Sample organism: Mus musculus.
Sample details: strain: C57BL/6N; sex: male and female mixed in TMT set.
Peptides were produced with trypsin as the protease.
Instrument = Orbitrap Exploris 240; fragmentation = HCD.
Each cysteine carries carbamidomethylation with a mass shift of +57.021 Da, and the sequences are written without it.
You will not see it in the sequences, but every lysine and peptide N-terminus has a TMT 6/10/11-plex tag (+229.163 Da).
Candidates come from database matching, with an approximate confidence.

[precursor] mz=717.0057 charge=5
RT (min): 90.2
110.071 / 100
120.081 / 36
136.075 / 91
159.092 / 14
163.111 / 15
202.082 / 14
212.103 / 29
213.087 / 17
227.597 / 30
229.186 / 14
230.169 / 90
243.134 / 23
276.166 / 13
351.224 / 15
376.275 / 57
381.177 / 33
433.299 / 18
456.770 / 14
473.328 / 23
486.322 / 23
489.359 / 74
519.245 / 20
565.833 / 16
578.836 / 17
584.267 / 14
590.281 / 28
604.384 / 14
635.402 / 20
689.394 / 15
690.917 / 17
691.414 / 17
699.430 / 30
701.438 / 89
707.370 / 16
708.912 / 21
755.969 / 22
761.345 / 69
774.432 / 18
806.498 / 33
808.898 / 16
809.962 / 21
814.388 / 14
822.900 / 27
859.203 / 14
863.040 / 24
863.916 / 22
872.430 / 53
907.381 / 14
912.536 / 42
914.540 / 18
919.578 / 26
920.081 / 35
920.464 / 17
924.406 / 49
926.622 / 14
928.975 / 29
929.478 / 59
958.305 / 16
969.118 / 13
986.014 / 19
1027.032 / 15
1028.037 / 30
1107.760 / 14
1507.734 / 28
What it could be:
1. ECANGYLELLDHVLLTLQKPNPDLK (firm, 99%)
Calculated monoisotopic mass: 3579.9943 Da | Precursor mass error: -0.6 ppm | Cleavages seen: 17 of 24 | Order taken from the database: E1-C2, N4-G5, L7-D11, P20-N21
Peak annotations: {"H immonium": 110.071, "Y immonium": 136.075, "internal PN": 212.103, "internal PD": 213.087, "tag ion": 230.169, "internal LE": 243.134, "y4++": 351.224, "y1": 376.275, "y6++": 456.770, "internal QK": 486.322, "y2": 489.359, "b2": 519.245, "b3": 590.281, "y3": 604.384, "y7++": 635.402, "y8-NH3++": 690.917, "y8-NH3++ M+1": 691.414, "y8++": 699.430, "y4": 701.438, "y9++": 755.969, "b5": 761.345, "y10++": 806.498, "b12-NH3++": 814.388, "b12++": 822.900, "y11++": 863.040, "b13-NH3++": 863.916, "b13++": 872.430, "b6-NH3": 907.381, "y6": 912.536, "y12++": 919.578, "y12++ M+1": 920.081, "b14-NH3++": 920.464, "b6": 924.406, "b14++": 928.975, "b14++ M+1": 929.478, "y13++": 969.118, "b16-H2O++": 1027.032, "b11": 1507.734}